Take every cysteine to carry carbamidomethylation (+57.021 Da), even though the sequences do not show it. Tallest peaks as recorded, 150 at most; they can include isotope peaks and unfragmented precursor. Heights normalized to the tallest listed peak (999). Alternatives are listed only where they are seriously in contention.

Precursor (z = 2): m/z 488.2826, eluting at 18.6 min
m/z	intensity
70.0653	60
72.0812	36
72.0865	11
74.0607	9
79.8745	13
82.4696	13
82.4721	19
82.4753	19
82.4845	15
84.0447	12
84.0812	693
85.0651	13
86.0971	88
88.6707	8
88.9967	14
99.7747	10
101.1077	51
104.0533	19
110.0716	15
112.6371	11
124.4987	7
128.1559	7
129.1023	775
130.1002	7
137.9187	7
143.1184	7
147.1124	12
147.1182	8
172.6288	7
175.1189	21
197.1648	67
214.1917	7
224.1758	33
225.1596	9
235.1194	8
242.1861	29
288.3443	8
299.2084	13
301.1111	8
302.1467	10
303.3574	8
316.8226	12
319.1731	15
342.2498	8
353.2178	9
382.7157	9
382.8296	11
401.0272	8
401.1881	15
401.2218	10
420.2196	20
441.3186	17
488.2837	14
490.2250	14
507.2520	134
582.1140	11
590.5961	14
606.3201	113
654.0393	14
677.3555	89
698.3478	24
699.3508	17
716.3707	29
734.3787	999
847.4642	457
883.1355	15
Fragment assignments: y1 at 175.1189, y3 at 319.1731, y4 at 420.2196, y5 at 507.2520, y6 at 606.3201, y7 at 677.3555, y8 at 734.3787, y9 at 847.4642, b2 at 242.1861, b3 at 299.2084, y3-17 at 302.1467, y5-17 at 490.2250, y8-18 at 716.3707, b2-18 at 224.1758, b2-17 at 225.1596, b4-17 at 353.2178, a1 at 101.1077, a2 at 214.1917, precursor^2+ at 488.2837, immonium V at 72.0812, immonium T at 74.0607, immonium K-17 at 84.0812, immonium L/I at 86.0971
Candidate: KLGAVSTSGR
Assignment confidence: 99%
Theoretical neutral mass: 974.5509 Da; Mass error: -0.3 ppm; Share of listed intensity explained: 68%; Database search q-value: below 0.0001; Protein: Fascin, putative (C4QKQ7); Organism: Schistosoma mansoni; Precursor neutral mass: 974.551 Da; Residues whose order the peaks leave open: S8-G9

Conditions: The specimen is from Schistosoma mansoni. Sample details: material: esophageal fragment; time: adult, 45 days after mouse infection. Proteins were digested with trypsin.